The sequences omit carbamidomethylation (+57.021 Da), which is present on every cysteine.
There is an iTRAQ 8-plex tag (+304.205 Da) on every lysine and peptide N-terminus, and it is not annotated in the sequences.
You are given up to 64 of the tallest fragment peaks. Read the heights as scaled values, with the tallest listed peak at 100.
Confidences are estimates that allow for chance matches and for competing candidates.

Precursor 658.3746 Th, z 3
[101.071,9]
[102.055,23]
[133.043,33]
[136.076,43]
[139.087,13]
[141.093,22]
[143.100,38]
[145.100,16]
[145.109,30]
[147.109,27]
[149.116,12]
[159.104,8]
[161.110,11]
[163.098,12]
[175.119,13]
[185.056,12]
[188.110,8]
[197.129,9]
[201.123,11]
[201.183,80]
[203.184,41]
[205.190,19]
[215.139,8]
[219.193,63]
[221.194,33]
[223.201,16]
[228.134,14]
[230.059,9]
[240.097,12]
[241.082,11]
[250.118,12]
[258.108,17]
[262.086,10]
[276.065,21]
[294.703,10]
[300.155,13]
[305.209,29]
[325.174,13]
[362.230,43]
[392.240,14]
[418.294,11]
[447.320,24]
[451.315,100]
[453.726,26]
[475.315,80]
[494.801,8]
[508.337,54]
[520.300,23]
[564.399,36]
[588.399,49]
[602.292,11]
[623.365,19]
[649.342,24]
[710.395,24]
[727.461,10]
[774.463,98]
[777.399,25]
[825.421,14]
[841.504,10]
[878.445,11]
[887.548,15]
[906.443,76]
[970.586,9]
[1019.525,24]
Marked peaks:
- Q immonium, 101.071
- E immonium, 102.055
- Y immonium, 136.076
- intact tag, 305.209
- b1, 392.240
- y1, 451.315
- b2, 520.300
- y2, 564.399
- b3, 649.342
- y3, 727.461
- b4, 777.399
- y4, 841.504
- a5, 878.445
- b5, 906.443
- b6, 1019.525
First choice: SQEQEILNYIK 0.99
Elemental formula: C74[13C]14H145N21[15N]2O27
Precursor error: -3.6 ppm
Share of listed intensity explained: 28%
Cleavages seen: 10 of 10
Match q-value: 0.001
Organism: Microcystis aeruginosa
Measured neutral mass: 1972.102 Da
Order taken from the database: none

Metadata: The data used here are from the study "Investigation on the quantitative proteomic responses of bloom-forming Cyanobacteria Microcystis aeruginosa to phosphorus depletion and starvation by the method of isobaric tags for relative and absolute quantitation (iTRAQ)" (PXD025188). The sample was obtained from Microcystis aeruginosa. Conditions of this sample: strain: FACHB-905; material: cells; medium: BG-11 with varied phosphorus; time: 7 days; mixed conditions: phosphorus 5.4 mg/L (2 replicates), 0.054 mg/L (3 replicates), 0 mg/L (3 replicates); fraction: SCX fraction 6. Digest: trypsin. Fragmentation: HCD; instrument: Q Exactive HF.